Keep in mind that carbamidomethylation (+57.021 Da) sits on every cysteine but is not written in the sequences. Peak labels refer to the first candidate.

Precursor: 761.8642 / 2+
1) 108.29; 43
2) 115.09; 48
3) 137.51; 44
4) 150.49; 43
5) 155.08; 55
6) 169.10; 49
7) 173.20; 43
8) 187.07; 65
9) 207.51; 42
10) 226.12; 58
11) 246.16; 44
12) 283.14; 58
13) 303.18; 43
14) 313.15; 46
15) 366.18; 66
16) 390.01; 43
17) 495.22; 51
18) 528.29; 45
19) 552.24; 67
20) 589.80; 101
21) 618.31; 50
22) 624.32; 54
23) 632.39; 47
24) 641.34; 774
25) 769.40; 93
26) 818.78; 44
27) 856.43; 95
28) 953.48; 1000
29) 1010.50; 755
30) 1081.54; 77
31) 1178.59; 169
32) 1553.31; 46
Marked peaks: y(2) (246.16) | y(3) (303.18) | y(6) (528.29) | y(7) (641.34) | y(9) (769.40) | y(10) (856.43) | y(11) (953.48) | y(12) (1010.50) | y(13) (1081.54) | y(14) (1178.59) | y(14)(2+) (589.80) | y(15)(2+) (618.31) | b(2) (187.07) | y(7)-NH3 (624.32) | b(6)-H2O (495.22) | b(7)-H2O (552.24) | int(GP) (155.08) | int(PA) (169.10) | int(GPA) (226.12) | int(GPAG) (283.14) | int(AGPS) (313.15)
Assignment: GETGPAGPSGAP[Oxidation]GPAGAR - high; or GETGPAGPSGAPGP[Oxidation]AGAR - very low
The site of the modification is ambiguous.
PTMs: oxidation on P12
Mass error: -2.2 ppm
Matched intensity: 88%
Protein match: Collagen alpha-1(III) chain (Col3a1, P08121)
Location: 1064-1081
Protein's organism: Mus musculus
Measured neutral mass: 1521.714 Da
Order taken from the database: G1-E2, G10-A11, G13-A15, A17-R18

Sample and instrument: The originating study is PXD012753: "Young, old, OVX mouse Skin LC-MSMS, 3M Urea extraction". organism=Mus musculus. The sample: material: ventral skin; extract: urea extraction. Instrument for these spectra: Q Exactive.